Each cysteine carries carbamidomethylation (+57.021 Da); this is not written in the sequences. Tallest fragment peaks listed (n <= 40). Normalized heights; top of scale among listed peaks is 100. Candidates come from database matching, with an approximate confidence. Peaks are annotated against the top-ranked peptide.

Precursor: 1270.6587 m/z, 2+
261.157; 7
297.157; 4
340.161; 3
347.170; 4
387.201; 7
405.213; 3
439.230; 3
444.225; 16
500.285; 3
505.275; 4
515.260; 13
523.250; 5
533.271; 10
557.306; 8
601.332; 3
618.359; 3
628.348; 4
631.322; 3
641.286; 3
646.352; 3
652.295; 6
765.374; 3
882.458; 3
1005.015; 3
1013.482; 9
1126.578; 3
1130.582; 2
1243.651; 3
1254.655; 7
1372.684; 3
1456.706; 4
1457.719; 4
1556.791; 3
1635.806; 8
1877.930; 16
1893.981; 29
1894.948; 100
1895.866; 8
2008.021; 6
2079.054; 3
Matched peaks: 261.157 y2 +NK | 523.250 y4 +FD | 652.295 y5 +E | 765.374 y6 +L | 1013.482 y8 +TF | 1126.578 y9 +I | 1254.655 y10 +K | 1456.706 y12 +SD | 1894.948 y16 | 2008.021 y17 +I | 2079.054 y18 +A | 533.271 b6 | 646.352 b7 +I | 1877.930 y16-NH3 | 297.157 b4-H2O | 444.225 b5-H2O | 515.260 b6-H2O | 628.348 b7-H2O | 505.275 a6 | 618.359 a7 | 340.161 internal-PNQ | 405.213 internal-ASVF | 439.230 internal-PNQV | 641.286 internal-PNQVSD | 1457.719 y12 13C
Best hit: GASVFAIPNQVSDKITFLEFDNK 99%
Modified residues: none
Formula: C116H178N28O36
Calculated monoisotopic mass: 2539.2959 Da
Explained intensity: 73%
Cleavages seen: 11 of 22
Protein: Xaa-Pro aminopeptidase (SMACR_04549, A0A8S8ZHE1)
Residues: 170-192
Taxon: Sordaria macrospora

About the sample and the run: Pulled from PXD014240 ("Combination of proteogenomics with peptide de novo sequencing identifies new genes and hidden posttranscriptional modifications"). Derived from Sordaria macrospora. Sample conditions: strain: R19027 (wild type); genotype: wild type; genome: PRJNA391581; material: mycelium; time: 7 days; medium: BMM liquid medium; method: trypsin digestion, pH 8. Cleaved with trypsin.